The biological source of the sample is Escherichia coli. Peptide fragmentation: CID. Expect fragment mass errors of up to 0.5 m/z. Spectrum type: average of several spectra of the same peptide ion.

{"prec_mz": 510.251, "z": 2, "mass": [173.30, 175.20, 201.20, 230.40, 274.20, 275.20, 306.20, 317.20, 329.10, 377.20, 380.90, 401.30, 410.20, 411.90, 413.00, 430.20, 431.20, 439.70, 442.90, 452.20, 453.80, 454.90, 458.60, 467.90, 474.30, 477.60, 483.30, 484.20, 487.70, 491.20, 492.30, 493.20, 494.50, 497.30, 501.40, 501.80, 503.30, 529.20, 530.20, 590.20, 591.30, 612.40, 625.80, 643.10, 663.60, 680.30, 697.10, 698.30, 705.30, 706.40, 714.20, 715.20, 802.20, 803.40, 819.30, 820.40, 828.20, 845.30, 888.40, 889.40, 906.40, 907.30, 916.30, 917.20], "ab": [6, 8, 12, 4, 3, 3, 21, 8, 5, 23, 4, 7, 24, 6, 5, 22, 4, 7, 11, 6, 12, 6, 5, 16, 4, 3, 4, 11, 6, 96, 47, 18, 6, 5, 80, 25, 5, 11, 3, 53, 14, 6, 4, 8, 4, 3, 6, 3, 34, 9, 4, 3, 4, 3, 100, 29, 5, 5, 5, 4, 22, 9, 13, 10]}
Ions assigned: 175.20 (y1+), 306.20 (y2+), 377.20 (y3+), 491.20 (y4+), 590.20 (y5+), 705.30 (y6+), 819.30 (y7+), 410.20 (y7++), 906.40 (y8+), 453.80 (y8++), 201.20 (b2+), 430.20 (b4+), 529.20 (b5+), 845.30 (b8+), 888.40 (y8-H2O+), 501.40 (precursor-H2O++), 431.20 (b4+ M+1), 530.20 (b5+ M+1), 591.30 (y5+ M+1), 706.40 (y6+ M+1), 820.40 (y7+ M+1), 907.30 (y8+ M+1)
Assignment: LSNDVNAMR [near certain, 99%]
PTMs: none
Chemical formula: C40H70N14O15S
Calculated monoisotopic mass: 1018.4866 Da
Explained intensity: 66%
Bond coverage: 8 of 8
Source protein: Major outer membrane lipoprotein Lpp (lpp, P69776)